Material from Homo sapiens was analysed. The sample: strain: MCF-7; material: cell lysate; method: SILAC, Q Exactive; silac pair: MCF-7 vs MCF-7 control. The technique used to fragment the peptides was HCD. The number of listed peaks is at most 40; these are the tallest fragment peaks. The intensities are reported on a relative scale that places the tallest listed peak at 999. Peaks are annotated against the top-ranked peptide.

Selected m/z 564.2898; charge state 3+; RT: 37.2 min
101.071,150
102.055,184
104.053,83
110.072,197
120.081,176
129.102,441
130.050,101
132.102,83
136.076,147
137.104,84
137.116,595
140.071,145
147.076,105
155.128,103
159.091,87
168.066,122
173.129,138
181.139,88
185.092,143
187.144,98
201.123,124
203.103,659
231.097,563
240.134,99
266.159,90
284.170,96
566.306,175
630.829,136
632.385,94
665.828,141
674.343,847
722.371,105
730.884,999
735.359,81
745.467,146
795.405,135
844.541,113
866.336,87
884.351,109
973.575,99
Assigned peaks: imm Q 101.071, imm E 102.055, imm M 104.053, y1-NH3 130.050, y1 147.076, int(IS-CO) 173.129, int(IS) 201.123, a2 203.103, b2 231.097, y9^2+ 566.306, y10^2+ 630.829, y11-NH3^2+ 665.828, y11^2+ 674.343, y12-NH3^2+ 722.371, y12^2+ 730.884, y13^2+ 795.405
Shortlist:
1. TEISEMNRNISRLQ | 90%
Mass error: +0.4 ppm
Intensity explained: 57%
Bond coverage: 6 of 13
Observed mass: 1689.848 Da
Residues whose order the peaks leave open: M6-L13